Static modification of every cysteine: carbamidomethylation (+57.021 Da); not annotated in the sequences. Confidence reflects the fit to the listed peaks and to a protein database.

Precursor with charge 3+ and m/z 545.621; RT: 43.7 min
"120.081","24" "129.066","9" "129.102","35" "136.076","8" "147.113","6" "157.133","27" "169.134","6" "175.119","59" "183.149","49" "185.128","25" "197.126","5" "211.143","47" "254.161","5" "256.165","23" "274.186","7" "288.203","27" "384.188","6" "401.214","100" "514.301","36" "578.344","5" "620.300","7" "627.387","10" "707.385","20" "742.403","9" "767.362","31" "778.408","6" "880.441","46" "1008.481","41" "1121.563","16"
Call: GAPRPVEADDLLPER
Assignment confidence: firm
Modified residues: none; Matched intensity: 60%; Backbone bonds with an ion: 9 of 14; Neutral mass: 1633.841 Da
Peak annotations: {"129.066": "b2", "175.119": "y1", "183.149": "internal LP-CO", "211.143": "internal LP", "254.161": "internal PR", "384.188": "y3-NH3", "401.214": "y3", "514.301": "y4", "578.344": "b6", "627.387": "y5", "707.385": "b7", "742.403": "y6", "778.408": "b8", "1008.481": "b10", "1121.563": "b11"}

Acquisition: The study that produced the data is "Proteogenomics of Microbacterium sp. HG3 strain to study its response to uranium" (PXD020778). Sample organism: Microbacterium sp. Recorded for this sample: strain: HG3. Cleaved with trypsin. Recorded on Q Exactive HF.